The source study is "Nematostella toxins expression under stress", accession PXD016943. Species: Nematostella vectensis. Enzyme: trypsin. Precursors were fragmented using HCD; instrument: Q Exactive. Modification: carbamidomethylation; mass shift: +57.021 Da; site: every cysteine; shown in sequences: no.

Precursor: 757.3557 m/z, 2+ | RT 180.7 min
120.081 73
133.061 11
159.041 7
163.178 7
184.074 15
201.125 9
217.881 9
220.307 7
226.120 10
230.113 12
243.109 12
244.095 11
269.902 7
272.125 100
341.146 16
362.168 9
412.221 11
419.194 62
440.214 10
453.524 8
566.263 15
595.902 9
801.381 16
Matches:
#1 (+43.01)-DLFFFPENVTQN (prob. 90%)
Molecular formula: C70H96N16O22
Theoretical neutral mass: 1512.6885 Da
Mass error: +5.5 ppm
Explained intensity: 81%
Bonds covered: 7 of 11
Taxon: Nematostella vectensis
Precursor neutral mass: 1512.697 Da
Order not fixed by the main ion series: P6-V9, T10-Q11
Peak labels:
  120.081 immonium F
  133.061 y1
  159.041 b1
  201.125 internal VT
  230.113 internal TQ
  243.109 y2-H2O
  244.095 y2-NH3
  272.125 b2
  341.146 internal PEN
  362.168 y3
  419.194 b3
  440.214 internal PENV
  566.263 b4
  801.381 y7